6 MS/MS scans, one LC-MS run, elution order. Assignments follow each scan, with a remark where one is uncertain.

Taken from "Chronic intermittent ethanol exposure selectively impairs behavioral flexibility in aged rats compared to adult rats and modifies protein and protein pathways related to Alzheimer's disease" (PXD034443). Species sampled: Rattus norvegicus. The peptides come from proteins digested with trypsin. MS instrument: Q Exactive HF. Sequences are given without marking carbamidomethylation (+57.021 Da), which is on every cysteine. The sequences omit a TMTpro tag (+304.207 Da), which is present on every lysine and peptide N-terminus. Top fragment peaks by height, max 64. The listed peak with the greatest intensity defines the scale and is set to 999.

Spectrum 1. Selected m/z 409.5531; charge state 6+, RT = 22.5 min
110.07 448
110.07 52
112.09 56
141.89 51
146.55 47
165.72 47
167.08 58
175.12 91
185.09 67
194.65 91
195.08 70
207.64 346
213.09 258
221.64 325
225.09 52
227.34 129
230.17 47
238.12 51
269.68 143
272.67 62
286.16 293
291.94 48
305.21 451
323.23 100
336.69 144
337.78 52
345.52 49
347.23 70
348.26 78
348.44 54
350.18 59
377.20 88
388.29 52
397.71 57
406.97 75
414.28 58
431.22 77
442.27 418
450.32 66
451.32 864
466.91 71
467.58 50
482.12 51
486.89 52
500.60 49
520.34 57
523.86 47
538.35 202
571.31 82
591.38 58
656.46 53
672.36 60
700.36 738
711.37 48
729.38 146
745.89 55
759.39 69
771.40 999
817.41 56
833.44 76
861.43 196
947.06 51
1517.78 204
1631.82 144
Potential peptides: {"HEEAPGHRPTTNPN[Deamidated]ASK": "70%", "HEEAPGHRPTTN[Deamidated]PNASK": "15%"}
Taxon: Rattus norvegicus
Peaks accounted for for the first candidate: 451.32: y1; 538.35: y2; 269.68: y2++; 442.27: b1; 221.64: b1++; 571.31: b2; 286.16: b2++; 700.36: b3; 771.40: b4; 1517.78: b11; 759.39: b11++; 1631.82: b12; 520.34: y2-H2O; 591.38: y3-H2O; 377.20: b4-H2O++; 414.28: a1; 672.36: a3; 185.09: internal PN[Deamidated]-CO; 213.09: internal PN[Deamidated]; 110.07: imm. H; 112.09: imm. R-NH3; 305.21: tag ion

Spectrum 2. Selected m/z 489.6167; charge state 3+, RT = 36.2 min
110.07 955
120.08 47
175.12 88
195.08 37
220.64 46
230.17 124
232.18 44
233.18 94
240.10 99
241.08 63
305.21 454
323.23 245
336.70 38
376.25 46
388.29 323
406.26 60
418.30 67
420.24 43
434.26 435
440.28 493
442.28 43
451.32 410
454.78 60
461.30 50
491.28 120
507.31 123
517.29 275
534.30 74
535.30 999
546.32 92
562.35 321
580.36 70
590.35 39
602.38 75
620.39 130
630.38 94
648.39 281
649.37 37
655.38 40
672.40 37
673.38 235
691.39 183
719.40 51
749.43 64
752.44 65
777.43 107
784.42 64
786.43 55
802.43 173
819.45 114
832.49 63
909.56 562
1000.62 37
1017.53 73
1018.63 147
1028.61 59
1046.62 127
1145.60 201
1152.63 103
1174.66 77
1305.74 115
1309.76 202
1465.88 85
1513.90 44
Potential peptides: {"ETIEQE[Dehydrated]K": "70%"}
Peaks accounted for: 451.32: y1; 562.35: y2; 819.45: y4; 517.29: y6++; 434.26: b1; 535.30: b2; 648.39: b3; 777.43: b4; 672.40: y3-H2O; 673.38: y3-NH3; 336.70: y3-H2O++; 802.43: y4-NH3; 630.38: b3-H2O; 406.26: a1; 507.31: a2; 620.39: a3; 749.43: a4; 305.21: tag ion

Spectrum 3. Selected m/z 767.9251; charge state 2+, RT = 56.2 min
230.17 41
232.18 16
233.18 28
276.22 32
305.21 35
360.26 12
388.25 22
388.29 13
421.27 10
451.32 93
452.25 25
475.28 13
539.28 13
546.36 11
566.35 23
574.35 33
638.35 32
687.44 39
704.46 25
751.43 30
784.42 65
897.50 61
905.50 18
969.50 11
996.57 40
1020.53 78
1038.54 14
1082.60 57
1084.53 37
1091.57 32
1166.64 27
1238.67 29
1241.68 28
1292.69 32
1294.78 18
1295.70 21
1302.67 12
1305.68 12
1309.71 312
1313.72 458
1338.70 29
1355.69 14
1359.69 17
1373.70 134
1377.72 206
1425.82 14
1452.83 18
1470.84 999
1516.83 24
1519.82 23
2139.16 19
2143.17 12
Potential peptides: {"M[Oxidation]SVIW[Dioxidation]DK": "40%"}
Peaks accounted for: 451.32: y1; 566.35: y2; 784.42: y3; 897.50: y4; 996.57: y5; 452.25: b1; 539.28: b2; 638.35: b3; 751.43: b4; 969.50: b5; 1084.53: b6; 475.28: b2-CH4SO; 574.35: b3-CH4SO; 687.44: b4-CH4SO; 905.50: b5-CH4SO; 1020.53: b6-CH4SO; 305.21: tag ion

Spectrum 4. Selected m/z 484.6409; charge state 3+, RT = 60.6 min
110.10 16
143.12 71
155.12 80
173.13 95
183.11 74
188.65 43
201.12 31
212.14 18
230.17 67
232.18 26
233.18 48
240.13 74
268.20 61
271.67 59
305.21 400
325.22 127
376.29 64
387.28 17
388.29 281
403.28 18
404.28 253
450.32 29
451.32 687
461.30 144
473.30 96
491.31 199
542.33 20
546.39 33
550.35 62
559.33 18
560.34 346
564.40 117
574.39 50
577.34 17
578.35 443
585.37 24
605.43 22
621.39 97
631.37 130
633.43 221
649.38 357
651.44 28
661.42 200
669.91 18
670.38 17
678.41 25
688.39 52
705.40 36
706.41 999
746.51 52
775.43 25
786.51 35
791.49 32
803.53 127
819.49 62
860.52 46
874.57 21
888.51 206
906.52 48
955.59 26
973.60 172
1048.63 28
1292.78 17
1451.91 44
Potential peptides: {"VSSAGLS[Dehydrated]LK": "90%"}
Calculated mass: 1450.9005 Da
Mass error: +0.3 ppm
Matched intensity: 74%
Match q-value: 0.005
Taxon: Rattus norvegicus
Residues whose order the peaks leave open: none
Peaks accounted for: 451.32: y1; 564.40: y2; 633.43: y3; 746.51: y4; 803.53: y5; 874.57: y6; 1048.63: y8; 404.28: b1; 491.31: b2; 578.35: b3; 649.38: b4; 706.41: b5; 819.49: b6; 888.51: b7; 546.39: y2-H2O; 786.51: y5-NH3; 473.30: b2-H2O; 560.34: b3-H2O; 631.37: b4-H2O; 688.39: b5-H2O; 376.29: a1; 550.35: a3; 621.39: a4; 678.41: a5; 791.49: a6; 860.52: a7; 1451.91: precursor; 155.12: internal LS[Dehydrated]-CO; 183.11: internal LS[Dehydrated]; 240.13: internal GLS[Dehydrated]; 305.21: tag ion

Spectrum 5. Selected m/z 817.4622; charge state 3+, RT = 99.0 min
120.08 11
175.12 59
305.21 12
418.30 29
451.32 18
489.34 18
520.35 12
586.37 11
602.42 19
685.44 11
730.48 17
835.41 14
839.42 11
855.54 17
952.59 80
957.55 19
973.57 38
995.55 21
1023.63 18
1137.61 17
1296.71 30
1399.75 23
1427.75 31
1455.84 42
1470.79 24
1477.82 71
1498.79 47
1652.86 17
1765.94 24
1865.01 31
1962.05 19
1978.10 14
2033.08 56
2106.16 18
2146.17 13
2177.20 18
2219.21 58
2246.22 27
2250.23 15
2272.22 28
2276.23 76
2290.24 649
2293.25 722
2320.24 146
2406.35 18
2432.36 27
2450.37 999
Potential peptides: {"LALQQDLTSMAPGLVIQAVR plus a sodium ion in place of a proton (+21.982 Da), site not determined": "90%"}
Taxon: Rattus norvegicus
Peaks accounted for: 175.12: y1; 586.37: y5; 685.44: y6; 855.54: y8; 952.59: y9; 1023.63: y10; 1455.84: y14; 1962.05: y18; 2033.08: y19; 418.30: b1; 489.34: b2; 602.42: b3; 730.48: b4; 995.55: b6; 1296.71: b9; 1427.75: b10; 1498.79: b11; 1652.86: b13; 1765.94: b14; 1865.01: b15; 1978.10: b16; 2106.16: b17; 2177.20: b18; 1399.75: a10; 1470.79: a11; 2450.37: precursor; 305.21: tag ion

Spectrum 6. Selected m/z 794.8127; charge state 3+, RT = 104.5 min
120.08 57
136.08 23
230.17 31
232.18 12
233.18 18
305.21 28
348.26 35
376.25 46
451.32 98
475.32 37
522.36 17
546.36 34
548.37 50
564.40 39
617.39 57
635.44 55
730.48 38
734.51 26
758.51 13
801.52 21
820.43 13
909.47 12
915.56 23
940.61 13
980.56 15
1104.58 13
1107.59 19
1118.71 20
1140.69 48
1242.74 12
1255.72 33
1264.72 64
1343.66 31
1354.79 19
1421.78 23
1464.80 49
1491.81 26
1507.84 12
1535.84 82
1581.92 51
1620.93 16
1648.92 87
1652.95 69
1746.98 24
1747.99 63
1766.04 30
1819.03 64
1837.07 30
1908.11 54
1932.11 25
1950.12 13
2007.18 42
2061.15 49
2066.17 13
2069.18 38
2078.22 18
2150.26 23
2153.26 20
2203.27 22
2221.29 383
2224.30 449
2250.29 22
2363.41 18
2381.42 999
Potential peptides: {"AVAAIAGGLVDAEALVALK with a sodium ion in place of a proton (+21.982 Da) (unlocalised)": "90%"}
Taxon: Rattus norvegicus
Peaks accounted for: 451.32: y1; 564.40: y2; 635.44: y3; 734.51: y4; 1118.71: y8; 1255.72: y9; 1354.79: y10; 1581.92: y13; 1652.95: y14; 1766.04: y15; 1837.07: y16; 1908.11: y17; 2007.18: y18; 376.25: b1; 475.32: b2; 546.36: b3; 617.39: b4; 730.48: b5; 801.52: b6; 915.56: b8; 1264.72: b11; 1464.80: b13; 1535.84: b14; 1648.92: b15; 1747.99: b16; 1819.03: b17; 1932.11: b18; 348.26: a1; 1507.84: a14; 1620.93: a15; 305.21: tag ion